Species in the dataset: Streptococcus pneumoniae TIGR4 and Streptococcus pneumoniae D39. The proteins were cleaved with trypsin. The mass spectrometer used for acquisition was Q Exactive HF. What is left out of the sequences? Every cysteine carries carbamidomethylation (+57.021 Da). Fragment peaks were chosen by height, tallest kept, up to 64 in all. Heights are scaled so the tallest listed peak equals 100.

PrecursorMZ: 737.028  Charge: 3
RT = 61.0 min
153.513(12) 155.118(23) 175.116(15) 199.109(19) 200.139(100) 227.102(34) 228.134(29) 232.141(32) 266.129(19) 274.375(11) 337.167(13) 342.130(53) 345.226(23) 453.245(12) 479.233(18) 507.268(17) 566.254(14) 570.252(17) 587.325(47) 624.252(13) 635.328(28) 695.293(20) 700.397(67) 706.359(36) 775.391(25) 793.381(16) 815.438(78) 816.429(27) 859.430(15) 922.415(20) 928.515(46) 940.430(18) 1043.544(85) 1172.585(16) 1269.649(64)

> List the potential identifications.
NIAAHQASM(ox)PEDLDLNQIGR (very strong, 99%)

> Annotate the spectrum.
200.139 a(2)
1043.544 y(9)
815.438 y(7)
700.397 y(6)
1269.649 y(11)
342.130 internal PED
587.325 y(5)
928.515 y(8)
706.359 b(7)
227.102 internal PE
232.141 y(2)
228.134 b(2)
635.328 b(6)
775.391 b(8)-H2O
345.226 y(3)
922.415 b(9)-H2O
199.109 internal PE-CO
940.430 b(9)
507.268 b(5)
793.381 b(8)
1172.585 y(10)
175.116 y(1)

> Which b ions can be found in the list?
b2, b5, b6, b7, b8 and b9.

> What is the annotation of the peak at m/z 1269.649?
m/z 1269.649 is labelled y(11), which refers to the last 11 residues (PEDLDLNQIGR), charge 1+.